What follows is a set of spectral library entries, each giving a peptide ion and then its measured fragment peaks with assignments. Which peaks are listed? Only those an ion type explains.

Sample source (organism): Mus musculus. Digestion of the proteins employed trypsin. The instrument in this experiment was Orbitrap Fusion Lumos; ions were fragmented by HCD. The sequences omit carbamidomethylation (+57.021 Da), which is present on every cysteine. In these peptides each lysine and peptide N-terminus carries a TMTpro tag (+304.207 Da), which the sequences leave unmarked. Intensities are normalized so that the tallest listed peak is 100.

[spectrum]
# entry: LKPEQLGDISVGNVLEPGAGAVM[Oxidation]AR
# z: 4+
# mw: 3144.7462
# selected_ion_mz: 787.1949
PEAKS
155.082 (6) = internal-PG
226.119 (7) = internal-PGA
271.141 (9) = internal-VGN
397.209 (6) = internal-LEPG
418.299 (7) = b1
423.219 (35) = y9++
425.804 (29) = b2++
538.853 (10) = b4++
556.321 (9) = y6-CH4SO
602.881 (27) = b5++
620.320 (15) = y6
627.357 (6) = y7-CH4SO
659.424 (21) = b6++
684.379 (12) = y8-CH4SO
687.933 (10) = b7++
691.355 (7) = y7
745.448 (100) = b8++
748.378 (15) = y8
781.432 (88) = y9-CH4SO
801.990 (49) = b9++
836.500 (44) = b10-H2O++
845.429 (70) = y9
845.509 (34) = b10++
850.603 (9) = b2
886.034 (18) = b11-H2O++
895.040 (10) = b11++
910.474 (15) = y10-CH4SO
923.552 (25) = b12++
974.474 (15) = y10
980.572 (44) = b13++
1023.558 (15) = y11-CH4SO
1030.107 (14) = b14++
1087.554 (13) = y11
Confidence: 0.99

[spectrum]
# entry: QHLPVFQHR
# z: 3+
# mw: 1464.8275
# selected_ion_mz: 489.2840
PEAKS
110.071 (72) = imm(H)
120.081 (2) = imm(F)
169.134 (17) = internal-PV-CO
175.119 (19) = y1
197.129 (8) = internal-PV
285.670 (37) = b2++
295.151 (6) = y2-NH3
305.215 (8) = cleaved tag
312.178 (5) = y2
342.213 (4) = b3++
344.197 (2) = internal-PVF
392.218 (9) = y6++
405.279 (10) = a1
433.274 (100) = b1
440.236 (5) = y3
472.257 (2) = internal-PVFQ
542.338 (20) = a2
570.280 (4) = y4-NH3
570.333 (58) = b2
587.306 (32) = y4
609.316 (5) = internal-PVFQH
655.423 (4) = a3
683.419 (6) = b3
686.375 (17) = y5
766.400 (10) = y6-NH3
783.428 (99) = y6
896.512 (3) = y7
Confidence: 0.99

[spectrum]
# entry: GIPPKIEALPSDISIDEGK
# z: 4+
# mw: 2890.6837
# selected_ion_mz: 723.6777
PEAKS
173.128 (5) = internal-IS-CO
201.123 (8) = internal-IS
245.077 (6) = internal-DE
282.109 (7) = internal-PSD-H2O
300.119 (19) = internal-PSD
305.214 (11) = cleaved tag
362.236 (6) = b1
413.202 (6) = internal-LPSD
451.320 (42) = y1
475.320 (35) = b2
508.341 (49) = y2
551.368 (31) = b5++
607.911 (11) = b6++
619.378 (7) = y3-H2O
637.385 (22) = y3
672.431 (23) = b7++
707.950 (57) = b8++
752.411 (40) = y4
764.492 (100) = b9++
865.499 (11) = y5
914.048 (32) = b12++
940.580 (5) = internal-PPKIEA
952.529 (10) = y6
970.589 (6) = b13++
1005.101 (18) = b14-H2O++
1014.102 (6) = b14++
Confidence: 0.99